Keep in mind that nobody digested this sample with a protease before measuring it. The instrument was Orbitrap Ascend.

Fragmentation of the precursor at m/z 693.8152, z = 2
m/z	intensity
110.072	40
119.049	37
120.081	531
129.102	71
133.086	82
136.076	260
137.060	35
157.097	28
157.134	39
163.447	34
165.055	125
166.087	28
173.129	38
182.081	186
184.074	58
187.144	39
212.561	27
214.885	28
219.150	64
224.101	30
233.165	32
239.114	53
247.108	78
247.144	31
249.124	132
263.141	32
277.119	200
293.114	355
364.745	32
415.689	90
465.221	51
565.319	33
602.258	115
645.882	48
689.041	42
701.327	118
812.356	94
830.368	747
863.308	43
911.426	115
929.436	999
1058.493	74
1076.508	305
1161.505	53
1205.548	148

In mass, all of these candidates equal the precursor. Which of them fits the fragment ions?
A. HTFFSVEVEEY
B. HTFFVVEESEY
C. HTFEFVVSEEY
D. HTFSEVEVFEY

Choose D, HTFSEVEVFEY. Per candidate, the matched b and y ions number 4 for A, 4 for B, 4 for C and 10 for D.

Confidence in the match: very strong, 99%
Fragment ions: 182.081 -> y1 +Y, 239.114 -> b2 +HT, 602.258 -> b5 +FSE, 701.327 -> b6 +V, 830.368 -> b7 +E, 415.689 -> b7++, 929.436 -> b8 +V, 465.221 -> b8++, 1076.508 -> b9 +F, 1205.548 -> b10 +E, 293.114 -> y2-H2O, 812.356 -> b7-H2O, 911.426 -> b8-H2O, 1058.493 -> b9-H2O, 219.150 -> int VF-CO, 247.144 -> int VF, 249.124 -> int TF, 277.119 -> int FE, 110.072 -> imm. H, 120.081 -> imm. F, 136.076 -> imm. Y